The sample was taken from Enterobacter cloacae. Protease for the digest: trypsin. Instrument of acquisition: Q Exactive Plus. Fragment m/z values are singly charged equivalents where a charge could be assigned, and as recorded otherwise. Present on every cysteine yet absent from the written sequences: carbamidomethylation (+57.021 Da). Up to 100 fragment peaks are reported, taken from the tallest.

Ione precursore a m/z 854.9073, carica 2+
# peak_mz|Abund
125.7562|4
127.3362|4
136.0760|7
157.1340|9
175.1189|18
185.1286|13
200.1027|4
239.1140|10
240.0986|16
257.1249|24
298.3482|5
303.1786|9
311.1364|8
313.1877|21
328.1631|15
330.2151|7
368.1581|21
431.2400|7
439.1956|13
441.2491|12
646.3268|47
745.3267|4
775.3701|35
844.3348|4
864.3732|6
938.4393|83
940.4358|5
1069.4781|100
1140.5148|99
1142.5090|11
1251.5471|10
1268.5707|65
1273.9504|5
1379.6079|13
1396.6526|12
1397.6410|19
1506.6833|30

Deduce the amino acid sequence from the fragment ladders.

For precursor m/z 854.9073 and charge 2+: neutral mass 1707.800 Da.

Reading from the C-terminal end, the y series starts at water plus a proton (19.018):
y1 175.1189: +156.1011 = R
y2 303.1786: +128.0597 = Q
y3 431.2400: +128.0614 = Q
y5 646.3268: +215.0868 = a gap that may be N + T, or Q + S (this step gives no order)
y6 775.3701: +129.0433 = E
y7 938.4393: +163.0692 = Y
y8 1069.4781: +131.0388 = M
y9 1140.5148: +71.0367 = A
y10 1268.5707: +128.0559 = Q
Remainder from the last y ion to MH+: 440.24 = a stretch that the mass alone does not identify

From a start of one proton (1.007), the b ions read from the N-terminal end:
b2 185.1286: +184.1213 = a gap that may be A + L/I (this step gives no order)
b3 313.1877: +128.0591 = Q
b4 441.2491: +128.0614 = Q

Putting the steps together: (184.1213 Da)QQQAMYE(215.0868 Da)QQR. This is not a full sequence.

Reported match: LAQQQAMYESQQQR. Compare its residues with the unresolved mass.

The gap of 184.1213 is LA, calculated 184.121.
The gap of 215.0868 is SQ, calculated 215.091.
Total: 1707.800 Da calculated, 1707.800 Da from the precursor.

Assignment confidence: secure, 99%
Fragment ions: 175.1189 y1; 303.1786 y2; 431.2400 y3; 646.3268 y5; 775.3701 y6; 938.4393 y7; 1069.4781 y8; 1140.5148 y9; 1268.5707 y10; 1396.6526 y11; 185.1286 b2; 313.1877 b3; 441.2491 b4; 1251.5471 y10-NH3; 1379.6079 y11-NH3; 1506.6833 y12-H2O; 157.1340 a2; 200.1027 internal AQ; 257.1249 internal QQ; 328.1631 internal AQQ; 136.0760 immonium Y